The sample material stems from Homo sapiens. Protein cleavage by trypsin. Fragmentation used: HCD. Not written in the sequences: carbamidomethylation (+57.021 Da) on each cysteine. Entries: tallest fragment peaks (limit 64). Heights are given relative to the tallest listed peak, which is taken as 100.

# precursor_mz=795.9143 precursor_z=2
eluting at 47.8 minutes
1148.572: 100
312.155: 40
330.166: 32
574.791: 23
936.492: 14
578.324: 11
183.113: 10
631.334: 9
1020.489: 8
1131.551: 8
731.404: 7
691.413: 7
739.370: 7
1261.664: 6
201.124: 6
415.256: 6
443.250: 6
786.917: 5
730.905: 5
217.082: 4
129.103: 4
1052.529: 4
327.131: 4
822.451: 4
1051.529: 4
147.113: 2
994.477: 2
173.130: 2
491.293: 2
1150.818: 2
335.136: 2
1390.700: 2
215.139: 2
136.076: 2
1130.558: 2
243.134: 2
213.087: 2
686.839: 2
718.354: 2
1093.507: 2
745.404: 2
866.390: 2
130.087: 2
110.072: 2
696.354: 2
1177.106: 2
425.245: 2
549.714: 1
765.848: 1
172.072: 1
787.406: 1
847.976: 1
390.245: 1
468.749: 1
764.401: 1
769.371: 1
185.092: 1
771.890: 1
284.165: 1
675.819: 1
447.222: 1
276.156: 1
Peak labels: {"147.113": "y1", "390.245": "y3", "491.293": "y4", "578.324": "y5", "691.413": "y6", "822.451": "y7", "936.492": "y8", "468.749": "y8 2+", "1051.529": "y9", "1148.572": "y10", "574.791": "y10 2+", "1261.664": "y11", "631.334": "y11 2+", "1390.700": "y12", "739.370": "y13 2+", "201.124": "b2", "330.166": "b3", "443.250": "b4", "769.371": "b7", "129.103": "y1-H2O", "130.087": "y1-NH3", "1130.558": "y10-H2O", "1131.551": "y10-NH3", "183.113": "b2-H2O", "312.155": "b3-H2O", "173.130": "a2", "415.256": "a4", "787.406": "prec-NH3 2+", "185.092": "int(PD-CO)", "213.087": "int(PD)", "215.139": "int(EL-CO)", "217.082": "int(SE)", "243.134": "int(EL)", "327.131": "int(PDN)", "1052.529": "y9 iso1"}
Shortlist:
* ISELPDNMLSTSRK: 0.99
PTMs: none; Calculated monoisotopic mass: 1589.8083 Da; Matched intensity: 85%; Bond coverage: 12 of 13; From protein: MAX gene-associated protein (MGA, Q8IWI9); Position in protein: 483-496; Taxon: Homo sapiens; Precursor neutral mass: 1589.814 Da; Order not fixed by the main ion series: S12-R13